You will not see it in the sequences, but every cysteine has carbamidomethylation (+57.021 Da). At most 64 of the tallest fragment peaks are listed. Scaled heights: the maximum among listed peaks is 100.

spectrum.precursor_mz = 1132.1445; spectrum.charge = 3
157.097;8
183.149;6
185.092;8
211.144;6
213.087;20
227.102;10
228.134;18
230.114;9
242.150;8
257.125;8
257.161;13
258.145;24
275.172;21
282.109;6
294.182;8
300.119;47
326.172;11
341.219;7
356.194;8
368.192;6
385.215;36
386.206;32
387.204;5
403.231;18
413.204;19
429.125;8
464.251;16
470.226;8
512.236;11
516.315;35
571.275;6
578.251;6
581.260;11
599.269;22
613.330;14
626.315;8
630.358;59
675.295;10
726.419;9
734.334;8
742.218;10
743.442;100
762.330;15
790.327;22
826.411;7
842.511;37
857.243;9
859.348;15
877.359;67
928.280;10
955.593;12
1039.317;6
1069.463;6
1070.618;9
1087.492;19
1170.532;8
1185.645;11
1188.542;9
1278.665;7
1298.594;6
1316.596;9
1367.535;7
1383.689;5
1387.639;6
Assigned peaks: 157.10 a2 | 183.15 int. PL-CO | 185.09 b2 | 211.14 int. PL | 213.09 int. PD | 228.13 int. LN | 230.11 int. TQ | 242.15 int. LQ | 257.13 int. QQ | 257.16 y2-H2O | 258.15 y2-NH3 | 275.17 y2 | 282.11 b3-H2O | 300.12 b3 | 326.17 int. PDL | 341.22 int. LNL | 356.19 int. NLQ | 386.21 y3-NH3 | 403.23 y3 | 413.20 b4 | 470.23 b5 | 512.24 int. PDLGE | 516.32 y4 | 571.28 a6 | 581.26 b6-H2O | 599.27 b6 | 613.33 y5-NH3 | 626.32 int. PLTQAD | 630.36 y5 | 675.30 int. PDLGEY | 726.42 y6-NH3 | 734.33 a7 | 743.44 y6 | 762.33 b7 | 842.51 y7 | 859.35 b8-H2O | 877.36 b8 | 955.59 y8 | 1070.62 y9 | 1087.49 b10 | 1170.53 b11-H2O | 1185.65 y10 | 1188.54 b11 | 1298.59 b12-H2O | 1316.60 b12 | 1387.64 b13
Sequences that fit:
* SPDLGEYDPLTQADS(+79.97)DES(+79.97)EDDLVLNLQQK: 0.99
Calculated monoisotopic mass: 3393.4062 Da
Precursor error: +1.6 ppm
Matched intensity: 81%
Bond coverage: 20 of 28
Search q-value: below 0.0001
Protein: Protein FAM234B (Fam234b, Q8BYI8)
Residues: 16-44
Organism: Mus musculus
Residues the ladder does not order: S1-P2, P9-L10, D14-E19, Q28-K29

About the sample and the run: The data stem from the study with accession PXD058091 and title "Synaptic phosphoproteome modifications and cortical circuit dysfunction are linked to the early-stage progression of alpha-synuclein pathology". organism=Mus musculus. Conditions of this sample: strain: C57; material: sensorimotor cortex homogenate; treatment: alpha-synuclein preformed fibrils; time: 3 months post-injection; extract: phosphopeptide enrichment (PolyMAC). Peptides were generated by digestion with trypsin. Fragment spectra were generated by HCD and measured on Orbitrap Fusion Lumos.